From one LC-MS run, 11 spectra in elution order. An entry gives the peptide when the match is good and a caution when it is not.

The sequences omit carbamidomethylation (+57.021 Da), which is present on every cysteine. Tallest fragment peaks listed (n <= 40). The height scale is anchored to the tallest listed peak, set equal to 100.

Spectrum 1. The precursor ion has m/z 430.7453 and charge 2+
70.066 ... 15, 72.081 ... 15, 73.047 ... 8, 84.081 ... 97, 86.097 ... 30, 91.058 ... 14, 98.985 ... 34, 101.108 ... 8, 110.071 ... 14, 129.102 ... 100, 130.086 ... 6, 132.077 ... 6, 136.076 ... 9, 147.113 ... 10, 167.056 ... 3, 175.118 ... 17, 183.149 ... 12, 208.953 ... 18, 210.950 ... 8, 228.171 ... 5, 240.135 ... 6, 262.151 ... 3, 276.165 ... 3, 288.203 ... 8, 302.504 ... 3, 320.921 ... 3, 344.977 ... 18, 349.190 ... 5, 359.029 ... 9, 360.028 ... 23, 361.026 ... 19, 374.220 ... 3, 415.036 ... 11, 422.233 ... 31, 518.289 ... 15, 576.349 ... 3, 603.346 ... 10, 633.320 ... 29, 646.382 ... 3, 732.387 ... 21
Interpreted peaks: 175.118 = y1 +R | 276.165 = y2 +T | 518.289 = y4 +EI | 633.320 = y5 +D | 732.387 = y6 +V | 228.171 = b2 +KV | 101.108 = a1 | 422.233 = p-NH3 2+ | 72.081 = Imm-V | 84.081 = Imm-K-NH3 | 86.097 = Imm-L/I
Putative IDs: {"KVDEITR": "high"}

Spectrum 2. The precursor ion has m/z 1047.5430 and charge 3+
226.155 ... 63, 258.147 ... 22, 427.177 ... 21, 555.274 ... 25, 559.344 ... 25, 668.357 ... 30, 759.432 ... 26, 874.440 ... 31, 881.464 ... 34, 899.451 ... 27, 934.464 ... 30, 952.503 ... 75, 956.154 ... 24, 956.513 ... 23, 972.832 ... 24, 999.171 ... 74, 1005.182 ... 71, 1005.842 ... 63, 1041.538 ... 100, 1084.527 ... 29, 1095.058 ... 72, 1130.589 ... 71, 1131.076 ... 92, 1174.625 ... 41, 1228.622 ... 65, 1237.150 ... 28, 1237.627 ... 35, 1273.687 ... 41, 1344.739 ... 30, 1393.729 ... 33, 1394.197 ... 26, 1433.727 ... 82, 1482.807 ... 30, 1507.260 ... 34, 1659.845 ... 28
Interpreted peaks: 559.344 = y5 | 759.432 = y7 +AE | 1174.625 = y11 | 1273.687 = y12 +V | 1344.739 = y13 +A | 874.440 = y16 2+ +HEH | 1095.058 = y20 2+ | 1130.589 = y21 2+ +A | 1237.150 = y23 2+ +NV | 226.155 = b2 +KP | 555.274 = b5 +EEA | 668.357 = b6 +L | 881.464 = b8 +NV | 952.503 = b9 +A | 1393.729 = b13 | 1659.845 = b15 +HE | 934.464 = b17 2+ +HA | 258.147 = y2-H2O | 1228.622 = y23-NH3 2+ | 1041.538 = p-H2O 3+ | 427.177 = int PEEA
Putative IDs: {"KPEEALNVAPSEKHEHAVEASKAEVAIEK": "fairly high"}

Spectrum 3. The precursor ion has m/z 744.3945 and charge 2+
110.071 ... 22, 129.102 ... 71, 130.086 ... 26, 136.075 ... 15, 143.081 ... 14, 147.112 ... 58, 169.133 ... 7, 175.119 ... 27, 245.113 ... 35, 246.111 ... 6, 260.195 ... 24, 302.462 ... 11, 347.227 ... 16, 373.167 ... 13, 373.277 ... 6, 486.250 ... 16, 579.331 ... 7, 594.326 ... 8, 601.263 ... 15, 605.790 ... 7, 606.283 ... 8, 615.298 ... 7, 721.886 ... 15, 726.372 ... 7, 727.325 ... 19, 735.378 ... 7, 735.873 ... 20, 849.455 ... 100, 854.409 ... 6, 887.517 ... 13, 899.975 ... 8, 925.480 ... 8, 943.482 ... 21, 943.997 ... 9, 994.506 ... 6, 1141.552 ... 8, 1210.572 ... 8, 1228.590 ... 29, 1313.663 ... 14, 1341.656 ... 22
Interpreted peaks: 147.112 = y1 +K | 260.195 = y2 +I | 347.227 = y3 +S | 887.517 = y9 | 579.331 = y11 2+ +NR | 601.263 = b5 | 854.409 = b8 +PGV | 1141.552 = b11 +SSL | 1228.590 = b12 +S | 1341.656 = b13 +I | 129.102 = y1-H2O | 130.086 = y1-NH3 | 1210.572 = b12-H2O | 605.790 = b12-H2O 2+ | 606.283 = b12-NH3 2+ | 735.378 = p-H2O 2+ | 735.873 = p-NH3 2+
Putative IDs: {"SNENRPGVSSLSIK": "fairly high"}

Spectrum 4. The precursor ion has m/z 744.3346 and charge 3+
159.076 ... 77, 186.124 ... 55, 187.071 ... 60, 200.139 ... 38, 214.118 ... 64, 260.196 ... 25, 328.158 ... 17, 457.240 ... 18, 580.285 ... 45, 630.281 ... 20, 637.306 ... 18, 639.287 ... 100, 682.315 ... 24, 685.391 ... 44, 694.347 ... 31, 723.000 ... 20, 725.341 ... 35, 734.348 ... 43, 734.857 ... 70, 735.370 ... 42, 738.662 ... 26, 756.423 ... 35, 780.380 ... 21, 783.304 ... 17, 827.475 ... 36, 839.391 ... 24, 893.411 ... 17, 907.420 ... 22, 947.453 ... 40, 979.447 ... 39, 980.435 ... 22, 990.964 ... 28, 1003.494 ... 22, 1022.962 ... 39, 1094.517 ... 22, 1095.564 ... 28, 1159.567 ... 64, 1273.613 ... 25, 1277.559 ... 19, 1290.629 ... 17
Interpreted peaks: 260.196 = y2 +LK | 907.420 = y14 2+ | 979.447 = y16 2+ +GS | 1022.962 = y17 2+ +S | 682.315 = y17 3+ | 187.071 = b2 +DA | 947.453 = y16-CH4SO 2+ | 990.964 = y17-CH4SO 2+ | 159.076 = a2 | 723.000 = p-CH4SO 3+ | 738.662 = p-NH3 3+
Putative IDs: {"DASGSAM[+15.9949]DRYFHNEMDKLK": "very low", "DASGSAMDRYFHNEM[+15.9949]DKLK": "very low"}
Same sequence; the site is what is uncertain.

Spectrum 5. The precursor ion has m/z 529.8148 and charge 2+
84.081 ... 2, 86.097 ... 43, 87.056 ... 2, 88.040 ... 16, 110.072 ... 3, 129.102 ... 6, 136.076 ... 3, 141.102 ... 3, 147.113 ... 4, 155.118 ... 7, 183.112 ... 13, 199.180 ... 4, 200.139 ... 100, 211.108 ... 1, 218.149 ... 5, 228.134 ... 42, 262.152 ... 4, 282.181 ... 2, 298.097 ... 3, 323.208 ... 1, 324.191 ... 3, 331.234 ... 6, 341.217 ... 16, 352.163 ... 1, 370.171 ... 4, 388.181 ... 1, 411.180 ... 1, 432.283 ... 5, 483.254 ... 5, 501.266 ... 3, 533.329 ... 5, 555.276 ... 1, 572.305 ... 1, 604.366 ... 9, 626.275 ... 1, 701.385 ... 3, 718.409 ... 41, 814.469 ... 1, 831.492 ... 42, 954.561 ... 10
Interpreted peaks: 147.113 = y1 +K | 218.149 = y2 +A | 331.234 = y3 +L | 432.283 = y4 +T | 533.329 = y5 +T | 604.366 = y6 +A | 718.409 = y7 +N | 831.492 = y8 +I | 228.134 = b2 +NL | 341.217 = b3 +I | 129.102 = y1-H2O | 701.385 = y7-NH3 | 814.469 = y8-NH3 | 211.108 = b2-NH3 | 323.208 = b3-H2O | 324.191 = b3-NH3 | 87.056 = a1 | 200.139 = a2 | 388.181 = int NATT | 84.081 = Imm-K-NH3 | 86.097 = Imm-L/I
Putative IDs: {"NLINATTLAK": "high"}

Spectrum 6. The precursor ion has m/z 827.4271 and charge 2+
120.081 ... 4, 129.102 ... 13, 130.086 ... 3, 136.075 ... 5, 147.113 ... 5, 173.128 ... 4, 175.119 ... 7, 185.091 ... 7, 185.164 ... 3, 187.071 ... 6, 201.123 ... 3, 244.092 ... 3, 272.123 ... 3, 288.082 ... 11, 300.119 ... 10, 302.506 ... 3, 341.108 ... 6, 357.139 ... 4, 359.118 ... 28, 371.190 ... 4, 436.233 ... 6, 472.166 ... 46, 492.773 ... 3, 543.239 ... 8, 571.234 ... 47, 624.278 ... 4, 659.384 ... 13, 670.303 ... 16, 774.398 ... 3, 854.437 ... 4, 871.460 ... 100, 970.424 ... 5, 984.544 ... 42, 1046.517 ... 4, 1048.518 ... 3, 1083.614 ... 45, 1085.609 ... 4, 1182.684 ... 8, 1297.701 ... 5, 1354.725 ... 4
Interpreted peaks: 175.119 = y1 +R | 659.384 = y5 | 774.398 = y6 +D | 871.460 = y7 +P | 436.233 = y7 2+ | 984.544 = y8 +I | 492.773 = y8 2+ | 1083.614 = y9 +V | 1182.684 = y10 +V | 1297.701 = y11 +D | 1354.725 = y12 +G | 185.091 = b2 +[+42.0106]-AA | 300.119 = b3 +D | 357.139 = b4 +G | 472.166 = b5 +D | 571.234 = b6 +V | 670.303 = b7 +V | 854.437 = y7-NH3 | 272.123 = a3 | 543.239 = a6 | 187.071 = int AD | 244.092 = int DQ | 288.082 = int DGD | 359.118 = int ADGD | 371.190 = int GDVV
Putative IDs: {"[+42.0106]-AADGDVVIPDQEKVR": "high"}

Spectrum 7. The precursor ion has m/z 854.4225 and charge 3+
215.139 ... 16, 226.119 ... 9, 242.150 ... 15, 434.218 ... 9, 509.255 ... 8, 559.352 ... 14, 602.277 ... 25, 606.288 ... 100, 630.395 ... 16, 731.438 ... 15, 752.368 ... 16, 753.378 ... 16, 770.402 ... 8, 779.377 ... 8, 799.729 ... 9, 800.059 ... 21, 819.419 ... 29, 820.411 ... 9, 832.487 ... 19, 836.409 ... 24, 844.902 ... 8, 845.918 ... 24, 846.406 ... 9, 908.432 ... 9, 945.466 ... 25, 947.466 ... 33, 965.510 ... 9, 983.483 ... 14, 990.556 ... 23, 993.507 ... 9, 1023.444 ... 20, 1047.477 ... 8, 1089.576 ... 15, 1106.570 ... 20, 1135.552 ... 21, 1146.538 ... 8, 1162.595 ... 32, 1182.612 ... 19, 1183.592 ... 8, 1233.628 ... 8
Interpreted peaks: 434.218 = y3 +MQR | 819.419 = y7 | 947.466 = y8 +Q | 752.368 = y13 2+ | 602.277 = b5 | 945.466 = b8 +NKT | 215.139 = a2
Putative IDs: {"ELTEENKTIEEANLQNSAIMQR": "fairly high"}

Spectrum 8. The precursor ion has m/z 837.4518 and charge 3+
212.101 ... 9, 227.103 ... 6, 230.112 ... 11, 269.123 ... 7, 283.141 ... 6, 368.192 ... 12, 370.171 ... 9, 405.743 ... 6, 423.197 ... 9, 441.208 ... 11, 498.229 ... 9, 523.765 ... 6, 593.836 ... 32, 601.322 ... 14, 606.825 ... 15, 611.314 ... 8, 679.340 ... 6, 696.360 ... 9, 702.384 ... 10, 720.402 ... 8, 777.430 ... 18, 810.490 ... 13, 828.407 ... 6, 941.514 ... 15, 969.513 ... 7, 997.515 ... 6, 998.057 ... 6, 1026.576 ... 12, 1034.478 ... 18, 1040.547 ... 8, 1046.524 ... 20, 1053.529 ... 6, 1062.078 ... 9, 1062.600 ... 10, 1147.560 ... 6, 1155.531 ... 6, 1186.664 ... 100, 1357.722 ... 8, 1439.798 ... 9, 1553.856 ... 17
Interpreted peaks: 1186.664 = y11 | 593.836 = y11 2+ | 1439.798 = y14 +PGV | 720.402 = y14 2+ | 1553.856 = y16 +GG | 777.430 = y16 2+ | 941.514 = y19 2+ +TNI | 998.057 = y20 2+ +I | 1026.576 = y21 2+ +G | 1062.078 = y22 2+ +A | 230.112 = b3 +SAA | 969.513 = b22 2+ | 212.101 = b3-H2O | 269.123 = b4-H2O | 370.171 = b5-H2O | 441.208 = b6-H2O | 498.229 = b7-H2O | 611.314 = b8-H2O | 1053.529 = b13-H2O
Putative IDs: {"SAAGTAGITNIGGPGVPSATEKLELAK": "fairly high"}

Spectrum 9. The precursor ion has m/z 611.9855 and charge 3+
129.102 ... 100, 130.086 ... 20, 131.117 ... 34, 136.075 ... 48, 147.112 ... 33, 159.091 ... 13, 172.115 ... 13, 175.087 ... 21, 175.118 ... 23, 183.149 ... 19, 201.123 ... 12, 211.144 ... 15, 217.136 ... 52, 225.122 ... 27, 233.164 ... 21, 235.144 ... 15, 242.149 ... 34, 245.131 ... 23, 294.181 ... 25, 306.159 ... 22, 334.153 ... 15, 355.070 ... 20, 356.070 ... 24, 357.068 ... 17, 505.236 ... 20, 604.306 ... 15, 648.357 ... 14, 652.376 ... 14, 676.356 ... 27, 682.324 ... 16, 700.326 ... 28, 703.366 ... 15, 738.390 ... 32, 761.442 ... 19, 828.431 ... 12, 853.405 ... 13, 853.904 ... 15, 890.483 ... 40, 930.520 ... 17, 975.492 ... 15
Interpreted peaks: 147.112 = y1 +K | 930.520 = y9 | 738.390 = y14 2+ | 245.131 = b2 +ML | 129.102 = y1-H2O | 130.086 = y1-NH3 | 217.136 = a2 | 136.075 = Imm-Y
Putative IDs: {"MLNPEYGVGDIAKELGK": "fairly high"}

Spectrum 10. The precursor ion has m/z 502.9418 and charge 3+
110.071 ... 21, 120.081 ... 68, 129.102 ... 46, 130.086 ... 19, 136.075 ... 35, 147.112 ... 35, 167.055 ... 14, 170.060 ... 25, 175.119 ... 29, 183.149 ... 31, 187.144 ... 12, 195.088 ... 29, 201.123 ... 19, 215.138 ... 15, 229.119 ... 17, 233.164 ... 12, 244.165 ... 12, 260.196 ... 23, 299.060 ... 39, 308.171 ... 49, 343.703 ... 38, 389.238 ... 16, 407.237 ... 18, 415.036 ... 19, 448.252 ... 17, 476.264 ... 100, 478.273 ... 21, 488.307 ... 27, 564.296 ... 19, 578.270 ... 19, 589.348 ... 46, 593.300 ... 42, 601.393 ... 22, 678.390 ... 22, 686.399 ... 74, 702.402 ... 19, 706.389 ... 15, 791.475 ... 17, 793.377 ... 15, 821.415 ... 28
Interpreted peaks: 175.119 = y1 +R | 476.264 = y4 +GIM | 589.348 = y5 +L | 686.399 = y6 +P | 343.703 = y6 2+ | 195.088 = b2 +GH | 308.171 = b3 +L | 407.237 = b4 +V | 478.273 = b5 +A | 593.300 = b6 +D | 706.389 = b7 +L | 821.415 = b8 +D | 678.390 = a7 | 201.123 = int DL-CO | 229.119 = int DL | 110.071 = Imm-H
Putative IDs: {"GHLVADLDPLGIMR": "high"}
Likely also present: LHDALDQLLVLEK (3+, m/z 502.95): 147.112 = y1 | 389.238 = y3 | 488.307 = y4 | 601.393 = y5 | 793.377 = b7

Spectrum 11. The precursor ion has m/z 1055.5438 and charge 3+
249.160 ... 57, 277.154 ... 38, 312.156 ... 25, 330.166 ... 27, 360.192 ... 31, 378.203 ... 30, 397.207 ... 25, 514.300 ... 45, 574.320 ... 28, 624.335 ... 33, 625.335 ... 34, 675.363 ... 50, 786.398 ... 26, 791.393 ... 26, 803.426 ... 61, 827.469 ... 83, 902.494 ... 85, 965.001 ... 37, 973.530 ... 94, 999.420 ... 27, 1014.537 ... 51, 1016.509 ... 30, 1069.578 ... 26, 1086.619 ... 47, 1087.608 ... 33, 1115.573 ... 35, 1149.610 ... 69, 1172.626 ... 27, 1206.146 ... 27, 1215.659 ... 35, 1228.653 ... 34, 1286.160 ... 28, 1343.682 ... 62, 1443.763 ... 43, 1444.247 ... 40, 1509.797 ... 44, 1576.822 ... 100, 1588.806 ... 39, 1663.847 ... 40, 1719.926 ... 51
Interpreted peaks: 574.320 = y6 | 675.363 = y7 +T | 803.426 = y8 +Q | 902.494 = y9 +V | 973.530 = y10 +A | 1086.619 = y11 +L | 1215.659 = y12 +E | 1576.822 = y15 +PTY | 1663.847 = y16 +S | 791.393 = b7 | 1016.509 = b9 +PQ | 1115.573 = b10 +V | 1228.653 = b11 +L | 1588.806 = b14 +CLS | 786.398 = y8-NH3
Putative IDs: {"VDTSKPYPQVLCLSPTYELAVQTGEVAAK": "fairly high"}

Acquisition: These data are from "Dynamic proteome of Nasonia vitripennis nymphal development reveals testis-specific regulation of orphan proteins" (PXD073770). The sample was obtained from Nasonia vitripennis. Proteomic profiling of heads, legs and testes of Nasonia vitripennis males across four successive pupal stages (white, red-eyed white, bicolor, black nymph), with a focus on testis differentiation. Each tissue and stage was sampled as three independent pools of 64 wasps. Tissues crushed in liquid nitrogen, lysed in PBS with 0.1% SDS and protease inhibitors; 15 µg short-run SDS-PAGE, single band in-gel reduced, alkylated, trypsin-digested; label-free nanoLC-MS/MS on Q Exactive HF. Protein cleavage by trypsin. Instrument for these spectra: Q Exactive HF.